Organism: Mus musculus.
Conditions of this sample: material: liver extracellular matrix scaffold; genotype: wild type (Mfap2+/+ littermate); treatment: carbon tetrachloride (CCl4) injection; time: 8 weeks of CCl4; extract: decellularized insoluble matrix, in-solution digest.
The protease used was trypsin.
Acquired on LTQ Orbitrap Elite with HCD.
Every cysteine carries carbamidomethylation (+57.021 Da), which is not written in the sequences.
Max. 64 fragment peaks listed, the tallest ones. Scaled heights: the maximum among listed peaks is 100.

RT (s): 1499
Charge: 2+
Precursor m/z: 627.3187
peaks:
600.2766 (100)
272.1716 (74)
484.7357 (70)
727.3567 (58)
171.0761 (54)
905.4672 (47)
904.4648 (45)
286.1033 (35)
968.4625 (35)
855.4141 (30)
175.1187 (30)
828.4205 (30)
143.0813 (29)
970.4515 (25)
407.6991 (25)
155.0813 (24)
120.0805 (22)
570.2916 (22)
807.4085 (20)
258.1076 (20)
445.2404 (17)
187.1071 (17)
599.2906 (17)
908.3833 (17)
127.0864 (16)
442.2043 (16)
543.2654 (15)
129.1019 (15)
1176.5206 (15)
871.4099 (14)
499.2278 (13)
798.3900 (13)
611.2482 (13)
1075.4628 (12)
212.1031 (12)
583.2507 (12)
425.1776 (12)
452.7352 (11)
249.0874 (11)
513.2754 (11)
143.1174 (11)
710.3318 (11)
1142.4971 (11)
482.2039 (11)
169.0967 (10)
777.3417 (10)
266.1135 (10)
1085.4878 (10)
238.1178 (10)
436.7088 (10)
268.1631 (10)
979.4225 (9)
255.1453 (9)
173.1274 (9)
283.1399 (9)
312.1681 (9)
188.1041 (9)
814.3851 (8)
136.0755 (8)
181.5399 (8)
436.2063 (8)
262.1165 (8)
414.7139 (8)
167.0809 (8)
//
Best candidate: VSVPGPM(ox)GPSGPR
Posterior probability: 50%
Lower-ranked matches: VSVP(ox)GPMGPSGPR (prob. 35%); VSVPGP(ox)MGPSGPR (prob. 15%)
Positional isomers that this scan does not fully resolve.
Assigned peaks (top candidate):
175.1187	y(1)
272.1716	y(2)
513.2754	y(5)
570.2916	y(6)
814.3851	y(8)
407.6991	y(8)²⁺
871.4099	y(9)
436.2063	y(9)²⁺
968.4625	y(10)
484.7357	y(10)²⁺
187.1071	b(2)
255.1453	y(2)-NH3
312.1681	y(3)-NH3
807.4085	y(9)-CH4SO
904.4648	y(10)-CH4SO
452.7352	y(10)-CH4SO²⁺
169.0967	b(2)-H2O
268.1631	b(3)-H2O
905.4672	y(10)-CH4SO M+1